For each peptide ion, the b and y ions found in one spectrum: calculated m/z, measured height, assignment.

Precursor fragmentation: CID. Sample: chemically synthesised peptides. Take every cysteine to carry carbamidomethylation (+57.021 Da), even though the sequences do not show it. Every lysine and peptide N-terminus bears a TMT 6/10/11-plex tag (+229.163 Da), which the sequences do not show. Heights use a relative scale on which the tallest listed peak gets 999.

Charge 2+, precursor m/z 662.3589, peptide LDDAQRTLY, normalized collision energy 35
<pre>
m/z:295.165 | y:10 | assignment:y2
m/z:343.254 | y:70 | assignment:b1
m/z:458.281 | y:390 | assignment:b2
m/z:464.756 | y:180 | assignment:b6++
m/z:515.280 | y:150 | assignment:b7++
m/z:552.314 | y:30 | assignment:y4
m/z:571.822 | y:589 | assignment:b8++
m/z:573.308 | y:999 | assignment:b3
m/z:644.345 | y:210 | assignment:b4
m/z:680.373 | y:30 | assignment:y5
m/z:751.410 | y:959 | assignment:y6
m/z:772.404 | y:110 | assignment:b5
m/z:866.437 | y:370 | assignment:y7
m/z:928.505 | y:10 | assignment:b6
m/z:981.464 | y:110 | assignment:y8
</pre>

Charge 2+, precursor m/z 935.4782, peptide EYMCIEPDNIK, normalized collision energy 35
<pre>
m/z:359.213 | y:140 | assignment:b1
m/z:376.276 | y:260 | assignment:y1
m/z:489.360 | y:60 | assignment:y2
m/z:522.276 | y:190 | assignment:b2
m/z:603.403 | y:769 | assignment:y3
m/z:653.317 | y:210 | assignment:b3
m/z:718.430 | y:50 | assignment:y4
m/z:813.347 | y:380 | assignment:b4
m/z:815.482 | y:999 | assignment:y5
m/z:926.431 | y:260 | assignment:b5
m/z:944.525 | y:110 | assignment:y6
m/z:1055.474 | y:889 | assignment:b6
m/z:1057.609 | y:160 | assignment:y7
m/z:1152.527 | y:20 | assignment:b7
m/z:1217.640 | y:180 | assignment:y8
m/z:1267.554 | y:569 | assignment:b8
m/z:1348.680 | y:110 | assignment:y9
m/z:1381.597 | y:80 | assignment:b9
m/z:1494.681 | y:130 | assignment:b10
m/z:1511.744 | y:110 | assignment:y10
</pre>

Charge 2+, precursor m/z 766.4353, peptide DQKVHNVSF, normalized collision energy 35
<pre>
m/z:345.197 | y:170 | assignment:b1
m/z:351.682 | y:20 | assignment:y6++
m/z:465.295 | y:70 | assignment:b4++
m/z:473.256 | y:40 | assignment:b2
m/z:533.824 | y:420 | assignment:b5++
m/z:590.846 | y:959 | assignment:b6++
m/z:594.340 | y:30 | assignment:y8++
m/z:603.289 | y:90 | assignment:y5
m/z:640.380 | y:999 | assignment:b7++
m/z:683.896 | y:230 | assignment:b8++
m/z:702.357 | y:80 | assignment:y6
m/z:830.514 | y:110 | assignment:b3
m/z:929.582 | y:180 | assignment:b4
m/z:1059.615 | y:30 | assignment:y7
m/z:1066.641 | y:40 | assignment:b5
m/z:1187.673 | y:100 | assignment:y8
</pre>

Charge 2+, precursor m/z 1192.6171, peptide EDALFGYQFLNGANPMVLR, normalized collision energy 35
<pre>
m/z:359.213 | y:80 | assignment:b1
m/z:387.271 | y:30 | assignment:y3
m/z:474.240 | y:779 | assignment:b2
m/z:518.312 | y:30 | assignment:y4
m/z:542.800 | y:20 | assignment:y10++
m/z:545.277 | y:430 | assignment:b3
m/z:615.365 | y:280 | assignment:y5
m/z:616.334 | y:80 | assignment:y11++
m/z:658.361 | y:629 | assignment:b4
m/z:729.408 | y:999 | assignment:y6
m/z:800.445 | y:60 | assignment:y7
m/z:805.429 | y:500 | assignment:b5
m/z:857.466 | y:300 | assignment:y8
m/z:862.451 | y:370 | assignment:b6
m/z:863.940 | y:100 | assignment:y15++
m/z:920.482 | y:50 | assignment:y16++
m/z:956.001 | y:120 | assignment:y17++
m/z:971.509 | y:260 | assignment:y9
m/z:1013.514 | y:10 | assignment:y18++
m/z:1025.514 | y:250 | assignment:b7
m/z:1084.593 | y:250 | assignment:y10
m/z:1153.573 | y:490 | assignment:b8
m/z:1231.662 | y:330 | assignment:y11
m/z:1300.641 | y:200 | assignment:b9
m/z:1359.720 | y:260 | assignment:y12
m/z:1413.725 | y:150 | assignment:b10
m/z:1522.783 | y:160 | assignment:y13
m/z:1527.768 | y:160 | assignment:b11
m/z:1579.805 | y:490 | assignment:y14
m/z:1584.790 | y:30 | assignment:b12
m/z:1655.827 | y:60 | assignment:b13
m/z:1726.873 | y:290 | assignment:y15
m/z:1769.870 | y:110 | assignment:b14
m/z:1839.957 | y:120 | assignment:y16
m/z:1910.995 | y:240 | assignment:y17
</pre>

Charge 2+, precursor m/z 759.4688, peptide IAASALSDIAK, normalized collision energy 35
<pre>
m/z:343.254 | y:330 | assignment:b1
m/z:376.276 | y:340 | assignment:y1
m/z:414.291 | y:340 | assignment:b2
m/z:447.313 | y:320 | assignment:y2
m/z:485.328 | y:310 | assignment:b3
m/z:560.397 | y:999 | assignment:y3
m/z:572.361 | y:260 | assignment:b4
m/z:643.398 | y:569 | assignment:b5
m/z:675.424 | y:180 | assignment:y4
m/z:762.456 | y:20 | assignment:y5
m/z:843.514 | y:140 | assignment:b7
m/z:875.540 | y:350 | assignment:y6
m/z:946.577 | y:200 | assignment:y7
m/z:958.541 | y:809 | assignment:b8
m/z:1033.609 | y:390 | assignment:y8
m/z:1071.625 | y:210 | assignment:b9
m/z:1104.646 | y:300 | assignment:y9
m/z:1142.662 | y:200 | assignment:b10
m/z:1175.683 | y:559 | assignment:y10
</pre>

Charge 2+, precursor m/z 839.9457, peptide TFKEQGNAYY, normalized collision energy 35
<pre>
m/z:331.218 | y:20 | assignment:b1
m/z:345.145 | y:10 | assignment:y2
m/z:478.286 | y:20 | assignment:b2
m/z:546.826 | y:120 | assignment:b5++
m/z:575.337 | y:30 | assignment:b6++
m/z:632.359 | y:769 | assignment:b7++
m/z:667.877 | y:999 | assignment:b8++
m/z:715.305 | y:10 | assignment:y6
m/z:749.409 | y:929 | assignment:b9++
m/z:964.587 | y:80 | assignment:b4
m/z:1092.645 | y:50 | assignment:b5
m/z:1149.667 | y:20 | assignment:b6
m/z:1201.605 | y:30 | assignment:y8
m/z:1263.710 | y:20 | assignment:b7
m/z:1334.747 | y:20 | assignment:b8
m/z:1348.673 | y:40 | assignment:y9
</pre>

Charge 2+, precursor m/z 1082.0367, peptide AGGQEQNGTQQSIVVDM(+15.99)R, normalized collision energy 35
<pre>
m/z:322.154 | y:125 | assignment:y2
m/z:672.351 | y:250 | assignment:b5
m/z:800.410 | y:125 | assignment:b6
m/z:914.453 | y:125 | assignment:b7
m/z:1328.639 | y:125 | assignment:b11
m/z:1528.755 | y:125 | assignment:b13
m/z:1627.824 | y:125 | assignment:b14
m/z:1726.892 | y:125 | assignment:b15
m/z:1841.919 | y:999 | assignment:b16
</pre>

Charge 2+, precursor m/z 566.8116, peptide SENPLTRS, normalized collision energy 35
<pre>
m/z:317.202 | y:100 | assignment:b1
m/z:363.199 | y:67 | assignment:y3
m/z:446.245 | y:599 | assignment:b2
m/z:476.283 | y:33 | assignment:y4
m/z:514.290 | y:999 | assignment:b7++
m/z:560.288 | y:733 | assignment:b3
m/z:573.336 | y:200 | assignment:y5
m/z:657.341 | y:67 | assignment:b4
m/z:687.378 | y:599 | assignment:y6
m/z:770.425 | y:666 | assignment:b5
m/z:816.421 | y:133 | assignment:y7
m/z:871.472 | y:266 | assignment:b6
</pre>

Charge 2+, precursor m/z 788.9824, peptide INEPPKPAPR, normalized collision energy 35
<pre>
m/z:343.209 | y:110 | assignment:y3
m/z:440.262 | y:110 | assignment:y4
m/z:457.297 | y:140 | assignment:b2
m/z:496.316 | y:150 | assignment:y7++
m/z:560.837 | y:10 | assignment:y8++
m/z:569.355 | y:70 | assignment:b6++
m/z:586.340 | y:589 | assignment:b3
m/z:617.859 | y:30 | assignment:y9++
m/z:653.400 | y:100 | assignment:b8++
m/z:683.393 | y:30 | assignment:b4
m/z:701.927 | y:40 | assignment:b9++
m/z:780.445 | y:170 | assignment:b5
m/z:797.519 | y:20 | assignment:y5
m/z:894.572 | y:50 | assignment:y6
m/z:991.625 | y:999 | assignment:y7
m/z:1120.668 | y:40 | assignment:y8
m/z:1137.703 | y:80 | assignment:b6
m/z:1234.756 | y:150 | assignment:b7
m/z:1305.793 | y:20 | assignment:b8
m/z:1402.846 | y:20 | assignment:b9
</pre>

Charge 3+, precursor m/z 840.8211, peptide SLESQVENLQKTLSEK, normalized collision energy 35
<pre>
m/z:317.202 | y:123 | assignment:b1
m/z:376.276 | y:553 | assignment:y1
m/z:430.286 | y:138 | assignment:b2
m/z:505.318 | y:123 | assignment:y2
m/z:559.329 | y:384 | assignment:b3
m/z:582.374 | y:184 | assignment:y6++
m/z:592.350 | y:400 | assignment:y3
m/z:646.361 | y:307 | assignment:b4
m/z:702.945 | y:246 | assignment:y8++
m/z:705.434 | y:553 | assignment:y4
m/z:759.966 | y:615 | assignment:y9++
m/z:774.419 | y:446 | assignment:b5
m/z:806.482 | y:999 | assignment:y5
m/z:824.488 | y:369 | assignment:y10++
m/z:857.991 | y:430 | assignment:b11++
m/z:873.488 | y:400 | assignment:b6
m/z:874.022 | y:215 | assignment:y11++
m/z:908.514 | y:169 | assignment:b12++
m/z:938.051 | y:77 | assignment:y12++
m/z:965.057 | y:246 | assignment:b13++
m/z:981.567 | y:753 | assignment:y13++
m/z:1002.531 | y:384 | assignment:b7
m/z:1008.573 | y:277 | assignment:b14++
m/z:1046.089 | y:323 | assignment:y14++
m/z:1073.094 | y:507 | assignment:b15++
m/z:1102.631 | y:277 | assignment:y15++
m/z:1116.573 | y:215 | assignment:b8
m/z:1163.740 | y:307 | assignment:y6
m/z:1229.657 | y:138 | assignment:b9
m/z:1291.799 | y:77 | assignment:y7
m/z:1357.716 | y:169 | assignment:b10
m/z:1404.883 | y:46 | assignment:y8
m/z:1518.926 | y:31 | assignment:y9
m/z:1647.968 | y:15 | assignment:y10
m/z:1747.037 | y:31 | assignment:y11
</pre>

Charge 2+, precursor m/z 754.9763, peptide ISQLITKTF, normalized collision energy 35
<pre>
m/z:343.254 | y:260 | assignment:b1
m/z:430.286 | y:120 | assignment:b2
m/z:540.337 | y:60 | assignment:y7++
m/z:558.345 | y:300 | assignment:b3
m/z:583.853 | y:20 | assignment:y8++
m/z:621.913 | y:959 | assignment:b7++
m/z:624.392 | y:190 | assignment:y3
m/z:671.429 | y:589 | assignment:b4
m/z:672.437 | y:999 | assignment:b8++
m/z:725.440 | y:549 | assignment:y4
m/z:784.513 | y:350 | assignment:b5
m/z:838.524 | y:420 | assignment:y5
m/z:885.561 | y:130 | assignment:b6
m/z:951.608 | y:270 | assignment:y6
m/z:1079.666 | y:130 | assignment:y7
m/z:1166.698 | y:689 | assignment:y8
</pre>

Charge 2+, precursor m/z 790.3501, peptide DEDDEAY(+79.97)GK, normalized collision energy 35
<pre>
m/z:345.197 | y:230 | assignment:b1
m/z:374.186 | y:30 | assignment:y4++
m/z:376.276 | y:260 | assignment:y1
m/z:433.297 | y:190 | assignment:y2
m/z:438.707 | y:10 | assignment:y5++
m/z:474.240 | y:170 | assignment:b2
m/z:496.220 | y:30 | assignment:y6++
m/z:589.267 | y:669 | assignment:b3
m/z:618.255 | y:50 | assignment:y8++
m/z:676.327 | y:240 | assignment:y3
m/z:704.294 | y:999 | assignment:b4
m/z:747.364 | y:599 | assignment:y4
m/z:833.336 | y:320 | assignment:b5
m/z:876.407 | y:50 | assignment:y5
m/z:904.373 | y:130 | assignment:b6
m/z:991.434 | y:490 | assignment:y6
m/z:1106.460 | y:180 | assignment:y7
m/z:1147.403 | y:110 | assignment:b7
m/z:1204.424 | y:80 | assignment:b8
m/z:1235.503 | y:60 | assignment:y8
</pre>

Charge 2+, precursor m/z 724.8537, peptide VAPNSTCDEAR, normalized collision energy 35
<pre>
m/z:246.156 | y:300 | assignment:y2
m/z:329.239 | y:500 | assignment:b1
m/z:375.199 | y:410 | assignment:y3
m/z:376.156 | y:80 | assignment:y6++
m/z:400.276 | y:569 | assignment:b2
m/z:490.226 | y:40 | assignment:y4
m/z:497.328 | y:20 | assignment:b3
m/z:525.219 | y:30 | assignment:y9++
m/z:560.738 | y:60 | assignment:y10++
m/z:611.371 | y:130 | assignment:b4
m/z:650.256 | y:50 | assignment:y5
m/z:698.403 | y:140 | assignment:b5
m/z:751.304 | y:50 | assignment:y6
m/z:799.451 | y:90 | assignment:b6
m/z:838.336 | y:40 | assignment:y7
m/z:952.379 | y:50 | assignment:y8
m/z:959.482 | y:120 | assignment:b7
m/z:1049.432 | y:999 | assignment:y9
m/z:1074.509 | y:709 | assignment:b8
m/z:1120.469 | y:849 | assignment:y10
m/z:1203.551 | y:470 | assignment:b9
m/z:1274.588 | y:140 | assignment:b10
</pre>